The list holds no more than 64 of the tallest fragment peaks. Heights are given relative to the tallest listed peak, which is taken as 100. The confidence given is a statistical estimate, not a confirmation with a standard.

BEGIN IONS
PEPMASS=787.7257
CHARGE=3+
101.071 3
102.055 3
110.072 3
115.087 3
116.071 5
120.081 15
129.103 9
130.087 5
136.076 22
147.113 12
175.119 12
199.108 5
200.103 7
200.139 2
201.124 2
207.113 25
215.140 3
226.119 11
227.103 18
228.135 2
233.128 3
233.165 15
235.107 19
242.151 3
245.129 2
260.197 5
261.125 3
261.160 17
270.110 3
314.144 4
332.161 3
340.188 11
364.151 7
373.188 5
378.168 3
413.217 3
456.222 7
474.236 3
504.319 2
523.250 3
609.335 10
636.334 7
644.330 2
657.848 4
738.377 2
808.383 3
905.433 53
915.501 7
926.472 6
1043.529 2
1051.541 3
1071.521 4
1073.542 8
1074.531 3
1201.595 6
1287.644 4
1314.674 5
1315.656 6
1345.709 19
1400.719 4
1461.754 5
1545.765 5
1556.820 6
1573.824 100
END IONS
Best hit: no peptide assigned

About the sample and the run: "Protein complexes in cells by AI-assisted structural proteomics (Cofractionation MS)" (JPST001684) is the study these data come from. The sample derives from Bacillus subtilis subsp. subtilis str. 168. B. subtilis 168 cells crosslinked in cell with DSSO or untreated, lysed, native size-exclusion co-fractionation, trypsin digestion, C18 cleanup; label-free LC-MS/MS on Q Exactive HF with Ultimate 3000, 90 min gradient; MaxQuant peak lists. Sample details: strain: 168. The proteins were cleaved with trypsin.